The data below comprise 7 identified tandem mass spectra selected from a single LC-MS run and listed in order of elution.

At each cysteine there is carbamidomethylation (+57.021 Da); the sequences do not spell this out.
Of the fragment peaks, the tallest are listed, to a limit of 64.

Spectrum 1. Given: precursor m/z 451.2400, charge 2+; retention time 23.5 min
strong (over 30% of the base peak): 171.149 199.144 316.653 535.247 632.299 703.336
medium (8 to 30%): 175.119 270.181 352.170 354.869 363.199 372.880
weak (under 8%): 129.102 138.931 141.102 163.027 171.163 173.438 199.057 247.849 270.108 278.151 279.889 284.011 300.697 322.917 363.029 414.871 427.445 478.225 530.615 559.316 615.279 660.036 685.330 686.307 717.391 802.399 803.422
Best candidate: VVAPGDSTR, confident
PTMs: none; Calculated monoisotopic mass: 900.4665 Da; Matched intensity: 86%; Cleavages seen: 7 of 8; Neutral mass: 900.465 Da; Order taken from the database: S7-T8
Fragment annotation: a2 = 171.149, y1 = 175.119, b2 = 199.144, internal PGD = 270.108, b3 = 270.181, y6^2 = 316.653, y7^2 = 352.170, y3 = 363.199, y4 = 478.225, y5 = 535.247, y6-NH3 = 615.279, y6 = 632.299, y7-H2O = 685.330, y7-NH3 = 686.307, y7 = 703.336, y8 = 802.399

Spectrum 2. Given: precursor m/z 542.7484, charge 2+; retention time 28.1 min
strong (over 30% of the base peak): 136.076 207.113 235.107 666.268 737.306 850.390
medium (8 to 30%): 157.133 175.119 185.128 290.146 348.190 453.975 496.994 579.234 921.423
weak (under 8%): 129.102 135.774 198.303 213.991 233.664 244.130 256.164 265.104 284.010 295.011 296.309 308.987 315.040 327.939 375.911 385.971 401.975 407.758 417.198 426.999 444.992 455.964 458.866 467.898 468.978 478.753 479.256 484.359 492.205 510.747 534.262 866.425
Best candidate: YAIASSSDDR, confident
PTMs: none; Calculated monoisotopic mass: 1083.4833 Da; Matched intensity: 79%; Cleavages seen: 8 of 9; Neutral mass: 1083.482 Da; Order taken from the database: S7-D8
Fragment annotation: immonium Y = 136.076, internal AI-CO = 157.133, y1 = 175.119, internal AI = 185.128, a2 = 207.113, b2 = 235.107, internal AIA = 256.164, y2 = 290.146, b3 = 348.190, y4 = 492.205, y5 = 579.234, y6 = 666.268, y7 = 737.306, y8 = 850.390, y9 = 921.423

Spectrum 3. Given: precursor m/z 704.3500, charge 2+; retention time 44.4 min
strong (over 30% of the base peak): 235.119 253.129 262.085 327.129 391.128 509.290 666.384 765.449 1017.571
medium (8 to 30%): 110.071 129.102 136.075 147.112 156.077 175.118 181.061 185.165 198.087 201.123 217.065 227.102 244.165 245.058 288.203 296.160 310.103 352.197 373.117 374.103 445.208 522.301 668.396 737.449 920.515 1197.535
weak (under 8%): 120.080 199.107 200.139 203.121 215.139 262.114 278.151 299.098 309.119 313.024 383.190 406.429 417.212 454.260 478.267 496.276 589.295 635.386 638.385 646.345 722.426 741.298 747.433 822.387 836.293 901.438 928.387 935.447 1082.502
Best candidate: M[Oxidation]NEPPTSLGLVPH, confident
PTMs: oxidation on M1; Calculated monoisotopic mass: 1406.6864 Da; Matched intensity: 61%; Cleavages seen: 8 of 12; Neutral mass: 1406.685 Da; Order taken from the database: M1-N2, P5-S7, G9-L10
Fragment annotation: immonium H = 110.071, y1 = 156.077, b2-CH4SO = 198.087, internal PT = 199.107, internal SL = 201.123, internal EP = 227.102, y2-H2O = 235.119, b2-NH3 = 245.058, y2 = 253.129, b2 = 262.085, internal PPT-H2O = 278.151, internal PPT = 296.160, b3-CH4SO = 327.129, y3 = 352.197, b3-H2O = 373.117, b3-NH3 = 374.103, internal PPTS = 383.190, b3 = 391.128, internal PPTSL = 496.276, y10^2 = 509.290, y5 = 522.301, y6 = 635.386, y9 = 920.515, y10 = 1017.571

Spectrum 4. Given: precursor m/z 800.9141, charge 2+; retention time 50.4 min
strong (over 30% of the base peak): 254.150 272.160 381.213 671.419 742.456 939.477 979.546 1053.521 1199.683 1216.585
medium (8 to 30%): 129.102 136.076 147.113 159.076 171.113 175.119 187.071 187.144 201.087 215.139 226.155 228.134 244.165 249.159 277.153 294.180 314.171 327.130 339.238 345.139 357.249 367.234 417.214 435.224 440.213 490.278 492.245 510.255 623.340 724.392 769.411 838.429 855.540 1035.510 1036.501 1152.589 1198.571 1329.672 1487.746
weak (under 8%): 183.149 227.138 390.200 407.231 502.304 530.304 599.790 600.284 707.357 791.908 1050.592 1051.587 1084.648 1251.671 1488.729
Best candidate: IGTLYNTNTLESFK, confident
PTMs: none; Calculated monoisotopic mass: 1599.8144 Da; Matched intensity: 60%; Cleavages seen: 13 of 13; Neutral mass: 1599.814 Da; Order taken from the database: none
Fragment annotation: y1-H2O = 129.102, immonium Y = 136.076, y1 = 147.113, internal GT = 159.076, b2 = 171.113, internal TL-CO = 187.144, internal TL = 215.139, a3 = 244.165, b3-H2O = 254.150, b3 = 272.160, y2-NH3 = 277.153, y2 = 294.180, b4-H2O = 367.234, y3 = 381.213, internal GTLY = 435.224, y4-H2O = 492.245, y4 = 510.255, y10-H2O^2 = 599.790, y10-NH3^2 = 600.284, y5 = 623.340, y6-NH3 = 707.357, y6 = 724.392, prec-H2O^2 = 791.908, y7 = 838.429, y8 = 939.477, y9-H2O = 1035.510, y9-NH3 = 1036.501, y9 = 1053.521, y10-H2O = 1198.571, y10 = 1216.585, y11 = 1329.672, y13 = 1487.746

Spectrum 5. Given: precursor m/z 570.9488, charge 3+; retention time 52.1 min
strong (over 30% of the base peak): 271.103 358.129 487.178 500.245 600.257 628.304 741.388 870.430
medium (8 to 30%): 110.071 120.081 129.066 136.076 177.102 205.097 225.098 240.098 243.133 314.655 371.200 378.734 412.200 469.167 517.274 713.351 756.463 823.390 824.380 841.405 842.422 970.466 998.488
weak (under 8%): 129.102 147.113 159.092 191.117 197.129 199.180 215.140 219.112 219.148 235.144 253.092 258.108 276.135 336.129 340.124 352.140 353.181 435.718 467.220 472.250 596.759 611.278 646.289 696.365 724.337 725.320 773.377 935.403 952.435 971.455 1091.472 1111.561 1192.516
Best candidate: RDVEQLEQLIESHD, confident
PTMs: none; Calculated monoisotopic mass: 1709.8220 Da; Matched intensity: 69%; Cleavages seen: 9 of 13; Neutral mass: 1709.825 Da; Order taken from the database: R1-V3, E11-S12, H13-D14
Fragment annotation: immonium H = 110.071, b3-H2O^2 = 177.102, internal LE-CO = 215.140, internal SH = 225.098, internal EQ-H2O = 240.098, internal LE = 243.133, y2-H2O = 253.092, internal EQ = 258.108, y2 = 271.103, b5^2 = 314.655, y3-H2O = 340.124, b3 = 371.200, y7-H2O^2 = 412.200, b7^2 = 435.718, y4-H2O = 469.167, a4 = 472.250, y4 = 487.178, b4 = 500.245, y5 = 600.257, b5-NH3 = 611.278, b5 = 628.304, y6 = 713.351, b6 = 741.388, y7-H2O = 823.390, y7-NH3 = 824.380, y7 = 841.405, b7 = 870.430, y8-H2O = 952.435, b8 = 998.488

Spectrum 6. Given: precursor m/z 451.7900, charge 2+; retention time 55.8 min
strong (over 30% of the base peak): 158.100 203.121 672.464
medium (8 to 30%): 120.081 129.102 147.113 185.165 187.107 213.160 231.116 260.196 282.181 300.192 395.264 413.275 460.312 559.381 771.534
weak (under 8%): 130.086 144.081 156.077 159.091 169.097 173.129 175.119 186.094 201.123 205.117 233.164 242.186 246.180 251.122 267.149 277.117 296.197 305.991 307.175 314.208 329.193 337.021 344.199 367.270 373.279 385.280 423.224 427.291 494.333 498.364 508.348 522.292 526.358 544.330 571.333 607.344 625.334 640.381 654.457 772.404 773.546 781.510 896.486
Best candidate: MVLVSLLK, confident
PTMs: none; Calculated monoisotopic mass: 901.5671 Da; Matched intensity: 73%; Cleavages seen: 7 of 7; Neutral mass: 901.565 Da; Order taken from the database: none
Fragment annotation: y1-H2O = 129.102, y1-NH3 = 130.086, y1 = 147.113, internal VS-H2O = 169.097, internal SL-CO = 173.129, internal VL-CO = 185.165, internal VS = 187.107, internal SL = 201.123, a2 = 203.121, internal VL = 213.160, b2 = 231.116, y2-H2O = 242.186, y2 = 260.196, internal LVS-H2O = 282.181, internal SLL-H2O = 296.197, internal LVS = 300.192, internal SLL = 314.208, b3 = 344.199, y3 = 373.279, internal LVSL = 413.275, y4 = 460.312, y5 = 559.381, y6-H2O = 654.457, y6 = 672.464, y7 = 771.534

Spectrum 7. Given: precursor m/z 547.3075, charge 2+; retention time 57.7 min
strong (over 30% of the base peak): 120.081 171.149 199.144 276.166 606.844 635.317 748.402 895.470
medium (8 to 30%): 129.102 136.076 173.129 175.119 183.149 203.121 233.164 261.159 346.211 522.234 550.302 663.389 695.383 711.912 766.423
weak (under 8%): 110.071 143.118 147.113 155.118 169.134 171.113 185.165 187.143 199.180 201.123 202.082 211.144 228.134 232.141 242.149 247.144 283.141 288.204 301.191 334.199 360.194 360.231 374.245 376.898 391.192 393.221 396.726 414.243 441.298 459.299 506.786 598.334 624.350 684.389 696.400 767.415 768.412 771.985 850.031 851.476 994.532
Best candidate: VVFLLMDTR, confident
PTMs: none; Calculated monoisotopic mass: 1092.6002 Da; Matched intensity: 66%; Cleavages seen: 8 of 8; Neutral mass: 1092.600 Da; Order taken from the database: none
Fragment annotation: immonium F = 120.081, a2 = 171.149, y1 = 175.119, b2 = 199.144, internal FL-CO = 233.164, internal VF = 247.144, internal FL = 261.159, y2 = 276.166, b3 = 346.211, internal VFL = 360.231, internal FLL = 374.245, y3 = 391.192, b4 = 459.299, y4 = 522.234, y5 = 635.317, y6 = 748.402, y7 = 895.470, y8 = 994.532

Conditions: Species of origin: Homo sapiens. Ion dissociation was performed by HCD.